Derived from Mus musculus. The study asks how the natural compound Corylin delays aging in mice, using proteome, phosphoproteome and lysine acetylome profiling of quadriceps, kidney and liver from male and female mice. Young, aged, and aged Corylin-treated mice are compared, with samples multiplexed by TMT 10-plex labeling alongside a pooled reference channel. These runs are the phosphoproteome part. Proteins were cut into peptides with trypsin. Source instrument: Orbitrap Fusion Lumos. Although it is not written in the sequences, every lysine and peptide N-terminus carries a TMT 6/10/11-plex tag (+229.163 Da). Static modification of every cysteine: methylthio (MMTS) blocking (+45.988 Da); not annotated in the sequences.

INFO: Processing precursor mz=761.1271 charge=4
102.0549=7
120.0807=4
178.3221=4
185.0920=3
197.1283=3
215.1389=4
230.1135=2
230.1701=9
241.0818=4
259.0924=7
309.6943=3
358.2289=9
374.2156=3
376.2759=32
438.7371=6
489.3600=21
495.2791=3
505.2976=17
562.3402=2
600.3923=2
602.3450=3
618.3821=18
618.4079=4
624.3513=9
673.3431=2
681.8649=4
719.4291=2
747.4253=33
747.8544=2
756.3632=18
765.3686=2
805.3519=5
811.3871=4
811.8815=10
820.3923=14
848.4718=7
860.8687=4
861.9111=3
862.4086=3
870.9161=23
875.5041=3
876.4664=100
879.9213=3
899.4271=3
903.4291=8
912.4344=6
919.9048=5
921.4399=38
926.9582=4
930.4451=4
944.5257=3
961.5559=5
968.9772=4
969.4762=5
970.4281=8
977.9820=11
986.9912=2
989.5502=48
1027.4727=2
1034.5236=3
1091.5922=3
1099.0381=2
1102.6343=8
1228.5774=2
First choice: QFLEELLTTQCDRFS(+79.97)QEEIK
How sure: 99%
Could also be: none
Error: +3.3 ppm; Matched intensity: 84%; Backbone bonds with an ion: 15 of 19
Matched peaks: Imm-E = 102.0549, Imm-F = 120.0807, internal-LT-H2O = 197.1283, internal-LT = 215.1389, internal-TQ = 230.1135, intact tag = 230.1701, internal-EE-H2O = 241.0818, internal-EE = 259.0924, b1 = 358.2289, y1 = 376.2759, y2 = 489.3600, b2 = 505.2976, y3-H2O = 600.3923, b3 = 618.3821, y3 = 618.4079, y8-H3PO4^2+ = 624.3513, y8^2+ = 673.3431, y9-H3PO4^2+ = 681.8649, a4 = 719.4291, b4 = 747.4253, y10-H3PO4^2+ = 756.3632, y10^2+ = 805.3519, y11-H3PO4^2+ = 820.3923, a5 = 848.4718, y11-NH3^2+ = 860.8687, y12-H3PO4^2+ = 870.9161, y5 = 875.5041, b5 = 876.4664, y12^2+ = 919.9048, y13-H3PO4^2+ = 921.4399, b13^2+ = 926.9582, y6-H3PO4 = 944.5257, a6 = 961.5559, y13^2+ = 970.4281, y14-H3PO4^2+ = 977.9820, b6 = 989.5502, y15-H3PO4^2+ = 1034.5236, y7-H3PO4 = 1091.5922, b16-H3PO4^2+ = 1099.0381, b7 = 1102.6343